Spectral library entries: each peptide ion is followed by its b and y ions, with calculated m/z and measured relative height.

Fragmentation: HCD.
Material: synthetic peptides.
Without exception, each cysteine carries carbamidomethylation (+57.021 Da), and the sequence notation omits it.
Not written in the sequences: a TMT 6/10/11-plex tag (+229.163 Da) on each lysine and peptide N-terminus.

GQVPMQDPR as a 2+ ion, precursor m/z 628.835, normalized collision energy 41
mass=175.119, height=30 "y1"
mass=272.172, height=100 "y2"
mass=287.192, height=6 "b1"
mass=415.250, height=39 "b2"
mass=514.319, height=25 "b3"
mass=611.371, height=1 "b4"
mass=742.412, height=4 "b5"
mass=743.350, height=3 "y6"
mass=870.471, height=2 "b6"
mass=985.497, height=10 "b7"

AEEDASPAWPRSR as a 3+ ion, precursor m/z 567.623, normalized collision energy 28
mass=435.241, height=12 "y7++"
mass=514.275, height=100 "y9++"
mass=515.305, height=12 "y4"
mass=571.789, height=6 "y10++"
mass=674.319, height=50 "b4"
mass=745.357, height=6 "b5"
mass=832.389, height=12 "b6"

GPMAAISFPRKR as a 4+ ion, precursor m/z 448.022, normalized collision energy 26
mass=175.119, height=4 "y1"
mass=262.515, height=1 "y4+++"
mass=287.192, height=10 "b1"
mass=340.549, height=6 "y6+++"
mass=378.243, height=20 "y7+++"
mass=384.244, height=4 "b2"
mass=393.269, height=17 "y4++"
mass=401.922, height=19 "y8+++"
mass=425.601, height=8 "y9+++"
mass=466.803, height=15 "y5++"
mass=501.632, height=2 "y11+++"
mass=510.319, height=100 "y6++"
mass=515.285, height=28 "b3"
mass=538.990, height=8 "b11+++"
mass=566.861, height=50 "y7++"
mass=586.322, height=43 "b4"
mass=602.380, height=38 "y8++"
mass=637.898, height=17 "y9++"
mass=657.359, height=47 "b5"
mass=703.419, height=2 "y10++"
mass=770.443, height=2 "b6"

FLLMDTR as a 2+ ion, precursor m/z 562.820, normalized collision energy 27
mass=175.119, height=2 "y1"
mass=276.167, height=100 "y2"
mass=377.239, height=3 "b1"
mass=490.323, height=2 "b2"
mass=603.407, height=3 "b3"
mass=734.447, height=2 "b4"
mass=748.402, height=1 "y6"
mass=849.474, height=66 "b5"

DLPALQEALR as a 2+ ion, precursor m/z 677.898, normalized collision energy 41
mass=175.119, height=43 "y1"
mass=288.203, height=4 "y2"
mass=345.197, height=100 "b1"
mass=359.240, height=24 "y3"
mass=449.261, height=2 "y8++"
mass=458.281, height=38 "b2"
mass=488.283, height=3 "y4"
mass=555.334, height=9 "b3"
mass=616.341, height=6 "y5"
mass=626.371, height=63 "b4"
mass=729.425, height=7 "y6"
mass=739.455, height=39 "b5"
mass=800.462, height=8 "y7"
mass=867.514, height=14 "b6"
mass=897.515, height=57 "y8"
mass=996.556, height=12 "b7"
mass=1010.599, height=65 "y9"
mass=1067.593, height=7 "b8"
mass=1180.677, height=5 "b9"

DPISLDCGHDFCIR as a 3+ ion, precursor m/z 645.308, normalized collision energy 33
mass=175.119, height=59 "y1"
mass=288.203, height=10 "y2"
mass=345.197, height=83 "b1"
mass=424.198, height=76 "y6++"
mass=442.250, height=24 "b2"
mass=448.234, height=17 "y3"
mass=452.708, height=29 "y7++"
mass=532.724, height=100 "y8++"
mass=555.334, height=61 "b3"
mass=590.237, height=22 "y9++"
mass=595.302, height=75 "y4"
mass=612.798, height=14 "b9++"
mass=642.366, height=75 "b4"
mass=646.779, height=10 "y10++"
mass=670.311, height=42 "b10++"
mass=690.295, height=17 "y11++"
mass=710.329, height=93 "y5"
mass=743.845, height=8 "b11++"
mass=755.450, height=19 "b5"
mass=795.364, height=17 "y13++"
mass=823.861, height=5 "b12++"
mass=847.388, height=27 "y6"
mass=870.477, height=69 "b6"
mass=904.409, height=34 "y7"
mass=1030.508, height=7 "b7"
mass=1064.440, height=17 "y8"
mass=1087.529, height=19 "b8"
mass=1179.467, height=15 "y9"
mass=1379.583, height=3 "y11"

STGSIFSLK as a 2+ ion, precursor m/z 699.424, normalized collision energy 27
mass=317.202, height=44 "b1"
mass=376.276, height=79 "y1"
mass=418.250, height=32 "b2"
mass=475.271, height=14 "b3"
mass=489.360, height=23 "y2"
mass=562.303, height=20 "b4"
mass=576.392, height=52 "y3"
mass=675.387, height=72 "b5"
mass=723.460, height=100 "y4"
mass=822.456, height=36 "b6"
mass=836.544, height=22 "y5"
mass=909.488, height=27 "b7"
mass=980.598, height=27 "y7"
mass=1022.572, height=29 "b8"
mass=1081.646, height=28 "y8"

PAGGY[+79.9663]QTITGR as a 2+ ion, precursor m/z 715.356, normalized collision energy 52
mass=175.119, height=100 "y1"
mass=232.140, height=43 "y2"
mass=327.223, height=4 "b1"
mass=333.188, height=35 "y3"
mass=398.260, height=37 "b2"
mass=446.272, height=18 "y4"
mass=455.282, height=33 "b3"
mass=512.303, height=83 "b4"
mass=547.320, height=10 "y5"
mass=675.378, height=17 "y6"
mass=755.333, height=23 "b5"
mass=883.391, height=7 "b6"

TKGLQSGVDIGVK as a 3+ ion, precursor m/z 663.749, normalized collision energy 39
mass=331.218, height=5 "b1"
mass=344.742, height=5 "b2++"
mass=373.252, height=11 "b3++"
mass=376.276, height=46 "y1"
mass=429.794, height=22 "b4++"
mass=475.344, height=14 "y2"
mass=493.824, height=41 "b5++"
mass=532.366, height=68 "y3"
mass=537.340, height=23 "b6++"
mass=565.850, height=50 "b7++"
mass=615.385, height=16 "b8++"
mass=645.450, height=41 "y4"
mass=651.385, height=1 "y11++"
mass=672.898, height=100 "b9++"
mass=688.476, height=2 "b2"
mass=729.440, height=7 "b10++"
mass=745.497, height=3 "b3"
mass=757.951, height=14 "b11++"
mass=760.477, height=22 "y5"
mass=807.485, height=2 "b12++"
mass=830.014, height=3 "y12++"
mass=858.581, height=4 "b4"
mass=859.545, height=5 "y6"
mass=916.567, height=31 "y7"
mass=986.640, height=3 "b5"
mass=1003.599, height=7 "y8"
mass=1073.672, height=1 "b6"
mass=1130.693, height=2 "b7"
mass=1131.657, height=2 "y9"
mass=1229.762, height=1 "b8"
mass=1344.789, height=4 "b9"

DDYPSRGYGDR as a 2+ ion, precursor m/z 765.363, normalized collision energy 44
mass=175.119, height=76 "y1"
mass=290.146, height=2 "y2"
mass=345.197, height=35 "b1"
mass=347.167, height=4 "y3"
mass=454.223, height=4 "y8++"
mass=460.224, height=100 "b2"
mass=482.240, height=3 "b6++"
mass=510.231, height=5 "y4"
mass=535.754, height=19 "y9++"
mass=567.252, height=15 "y5"
mass=593.268, height=2 "y10++"
mass=623.287, height=26 "b3"
mass=678.307, height=11 "b10++"
mass=720.340, height=4 "b4"
mass=807.372, height=5 "b5"
mass=1355.607, height=2 "b10"

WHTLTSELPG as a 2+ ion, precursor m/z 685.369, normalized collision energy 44
mass=173.092, height=100 "y2"
mass=286.176, height=3 "y3"
mass=416.250, height=29 "b1"
mass=434.748, height=4 "b5++"
mass=478.264, height=5 "b6++"
mass=553.308, height=39 "b2"
mass=654.356, height=31 "b3"
mass=767.440, height=14 "b4"
mass=868.488, height=8 "b5"
mass=955.520, height=2 "b6"
mass=1084.562, height=6 "b7"